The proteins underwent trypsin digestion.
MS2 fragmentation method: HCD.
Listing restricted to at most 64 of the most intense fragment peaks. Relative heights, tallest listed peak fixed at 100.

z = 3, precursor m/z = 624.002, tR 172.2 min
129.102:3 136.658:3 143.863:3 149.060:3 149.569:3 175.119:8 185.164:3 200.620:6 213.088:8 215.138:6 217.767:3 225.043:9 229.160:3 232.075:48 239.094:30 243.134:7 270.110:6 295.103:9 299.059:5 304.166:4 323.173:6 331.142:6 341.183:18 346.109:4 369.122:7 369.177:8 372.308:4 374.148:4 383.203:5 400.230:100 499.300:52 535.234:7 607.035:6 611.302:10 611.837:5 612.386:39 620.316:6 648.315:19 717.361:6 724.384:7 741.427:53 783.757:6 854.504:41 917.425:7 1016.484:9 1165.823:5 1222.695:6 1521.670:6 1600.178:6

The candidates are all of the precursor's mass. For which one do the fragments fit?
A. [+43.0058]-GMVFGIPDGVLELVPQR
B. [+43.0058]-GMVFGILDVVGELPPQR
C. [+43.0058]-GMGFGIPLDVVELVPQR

[+43.0058]-GMVFGIPDGVLELVPQR (A). The counts of b and y ions that match are 15 for A, 9 for B and 7 for C.

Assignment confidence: firm, 99%
Peak identities: 175.119 (y1), 400.230 (y3), 200.620 (y3²⁺), 499.300 (y4), 612.386 (y5), 741.427 (y6), 854.504 (y7), 1222.695 (y11), 611.837 (y11²⁺), 232.075 (b2), 331.142 (b3), 535.234 (b5), 648.315 (b6), 917.425 (b9), 1016.484 (b10), 383.203 (y3-NH3), 213.088 (internal PD), 215.138 (internal LE-CO), 243.134 (internal LE), 270.110 (internal PDG), 304.166 (internal VFG), 369.177 (internal PDGV), 611.302 (internal PDGVLE)